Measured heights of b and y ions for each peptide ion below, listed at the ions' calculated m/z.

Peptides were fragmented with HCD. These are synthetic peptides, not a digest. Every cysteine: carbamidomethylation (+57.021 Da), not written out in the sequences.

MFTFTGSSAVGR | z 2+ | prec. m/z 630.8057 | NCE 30
175.1190; 11 = y1
232.1404; 9 = y2
279.1162; 42 = b2
331.2088; 5 = y3
367.6932; 2 = y8++
380.1638; 33 = b3
402.2459; 4 = y4
489.2780; 14 = y5
491.7513; 3 = y10++
576.3100; 15 = y6
628.2800; 2 = b5
633.3315; 81 = y7
734.3792; 100 = y8
881.4476; 67 = y9
982.4952; 87 = y10
1129.5636; 9 = y11

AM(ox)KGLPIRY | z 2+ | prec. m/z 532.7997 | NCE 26
182.0812; 13 = y1
219.0798; 31 = b2
338.1823; 6 = y2
347.1747; 8 = b3
404.1962; 8 = b4
423.7634; 51 = y7++
442.2628; 12 = b8++
451.2664; 15 = y3
497.2811; 24 = y8++
517.2803; 28 = b5
548.3191; 74 = y4
661.4032; 13 = y5
718.4246; 100 = y6
727.4171; 4 = b7
846.5196; 71 = y7

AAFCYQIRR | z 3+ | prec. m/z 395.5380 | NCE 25
143.0815; 8 = b2
175.1190; 4 = y1
368.2166; 10 = y5++
448.2320; 38 = y6++
521.7662; 100 = y7++
557.2847; 34 = y8++

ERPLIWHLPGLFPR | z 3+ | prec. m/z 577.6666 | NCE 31
272.1717; 2 = y2
286.1510; 2 = b2
343.7029; 18 = y6++
398.2292; 1 = b6++
400.2449; 2 = y7++
419.2401; 2 = y3
466.7587; 55 = b7++
496.2878; 1 = b4
523.3007; 14 = b8++
532.3242; 2 = y4
589.3456; 7 = y5
609.3719; 9 = b5
686.3984; 100 = y6
795.4512; 25 = b6
799.4825; 9 = y7
932.5101; 9 = b7
936.5414; 2 = y8
1045.5941; 5 = b8

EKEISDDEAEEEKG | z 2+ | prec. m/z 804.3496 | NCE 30
204.1343; 32 = y2
258.1448; 28 = b2
387.1874; 54 = b3
462.2195; 14 = y4
500.2715; 15 = b4
591.2620; 16 = y5
662.2991; 27 = y6
739.8283; 19 = y13++
906.3687; 14 = y8
1021.3956; 30 = y9
1108.4276; 100 = y10
1146.4797; 13 = b10
1221.5117; 47 = y11
1350.5543; 46 = y12
1404.5649; 17 = b12

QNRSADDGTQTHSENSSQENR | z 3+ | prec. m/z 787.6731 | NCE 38
175.1190; 18 = y1
243.1088; 5 = b2
289.1619; 31 = y2
399.2099; 8 = b3
418.2045; 5 = y3
594.2554; 10 = y10++
633.2951; 13 = y5
672.3060; 35 = b6
720.3271; 23 = y6
787.3329; 51 = b7
834.3701; 37 = y7
844.3544; 14 = b8
845.3566; 10 = y15++
945.4020; 23 = b9
963.4126; 31 = y8
1050.4447; 100 = y9
1073.4607; 15 = b10
1174.5083; 11 = b11
1187.5035; 26 = y10
1288.5513; 11 = y11

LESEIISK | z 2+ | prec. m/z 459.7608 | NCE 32
147.1128; 9 = y1
234.1448; 50 = y2
243.1339; 39 = b2
330.1660; 58 = b3
347.2289; 41 = y3
459.2086; 21 = b4
460.3130; 20 = y4
572.2926; 9 = b5
589.3555; 9 = y5
676.3876; 100 = y6
805.4302; 48 = y7

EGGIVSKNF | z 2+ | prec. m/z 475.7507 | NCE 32
166.0863; 34 = y1
187.0713; 9 = b2
244.0928; 38 = b3
280.1292; 43 = y2
297.6659; 4 = y5++
357.1768; 9 = b4
408.2242; 43 = y3
411.2294; 9 = y8++
456.2453; 2 = b5
495.2562; 100 = y4
594.3246; 87 = y5
671.3723; 6 = b7
707.4086; 4 = y6
764.4301; 6 = y7
785.4152; 4 = b8
821.4516; 6 = y8

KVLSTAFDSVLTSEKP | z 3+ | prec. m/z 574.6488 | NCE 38
116.0706; 100 = y1
187.1077; 8 = y3++
228.1707; 12 = b2
244.1656; 54 = y2
341.2547; 31 = b3
373.2082; 23 = y3
428.2867; 12 = b4
460.2402; 38 = y4
475.2531; 8 = b9++
529.3344; 15 = b5
561.2878; 69 = y5
600.3715; 81 = b6
674.3719; 54 = y6
675.3692; 12 = b13++
747.4399; 19 = b7
773.4404; 4 = y7
860.4724; 8 = y8
862.4669; 35 = b8
949.4989; 35 = b9
1048.5674; 15 = b10

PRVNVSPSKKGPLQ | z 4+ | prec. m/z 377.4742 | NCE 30
127.5842; 2 = b2++
147.0764; 59 = y1
234.1399; 24 = b4++
254.1611; 21 = b2
260.1605; 4 = y2
283.6741; 14 = b5++
327.1901; 29 = b6++
353.2296; 7 = b3
357.2133; 2 = y3
375.7165; 2 = b7++
379.2320; 2 = y7++
414.2347; 4 = y4
416.5788; 2 = b12+++
427.7584; 21 = y8++
454.2735; 1 = b13+++
467.2725; 100 = b4
470.6123; 3 = y13+++
471.2744; 15 = y9++
520.8086; 2 = y10++
542.3297; 7 = y5
566.3409; 61 = b5
575.8382; 6 = b11++
577.8300; 1 = y11++
624.3646; 1 = b12++
653.3729; 19 = b6
670.4246; 3 = y6
757.4567; 6 = y7
837.4577; 2 = b8
854.5094; 4 = y8

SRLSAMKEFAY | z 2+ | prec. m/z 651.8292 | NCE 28
182.0812; 37 = y1
244.1404; 9 = b2
253.1183; 23 = y2
387.7182; 3 = b7++
400.1867; 12 = y3
444.2565; 8 = b4
452.2395; 47 = b8++
515.2936; 16 = b5
525.7737; 78 = b9++
561.2922; 100 = b10++
608.3132; 3 = y10++
646.3341; 81 = b6
657.3243; 9 = y5
774.4291; 47 = b7
788.3647; 3 = y6
859.4019; 3 = y7
903.4717; 51 = b8
1050.5400; 12 = b9
1059.5179; 5 = y9
1121.5771; 4 = b10

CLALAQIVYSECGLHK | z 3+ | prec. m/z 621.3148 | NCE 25
147.1128; 9 = y1
274.1220; 35 = b2
284.1717; 5 = y2
345.1591; 37 = b3
415.6949; 7 = y7++
458.2432; 7 = b4
497.2266; 14 = y8++
529.2803; 9 = b5
546.7607; 11 = y9++
614.3079; 7 = y5
657.3389; 28 = b6
667.3321; 11 = y11++
702.8506; 40 = y12++
743.3505; 9 = y6
759.3927; 37 = y13++
770.4229; 30 = b7
794.9113; 100 = y14++
830.3825; 33 = y7
851.4532; 12 = y15++
869.4913; 19 = b8
993.4459; 67 = y8
1092.5143; 30 = y9
1205.5983; 9 = y10

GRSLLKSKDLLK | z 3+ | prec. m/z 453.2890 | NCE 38
147.1128; 70 = y1
151.0846; 2 = b3++
214.1299; 18 = b2
260.1969; 25 = y2
301.1619; 41 = b3
328.2161; 1 = b6++
352.2211; 7 = y6++
371.7321; 11 = b7++
373.2809; 15 = y3
414.2459; 100 = b4
435.7796; 21 = b8++
488.3079; 24 = y4
493.2931; 25 = b9++
527.3300; 96 = b5
549.8351; 23 = b10++
606.3771; 5 = b11++
616.4028; 9 = y5
655.4250; 45 = b6
703.4349; 27 = y6
742.4570; 7 = b7
831.5298; 7 = y7
870.5519; 7 = b8
985.5789; 7 = b9
1098.6630; 1 = b10

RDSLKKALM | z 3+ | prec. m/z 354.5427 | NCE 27
150.0583; 100 = y1
263.1424; 6 = y2
272.1353; 38 = b2
359.1674; 50 = b3
364.7243; 32 = b6++
395.7464; 19 = y7++
400.2429; 58 = b7++
456.7849; 94 = b8++
462.2745; 16 = y4
472.2514; 29 = b4
590.3694; 31 = y5
600.3464; 29 = b5
728.4413; 12 = b6
799.4785; 6 = b7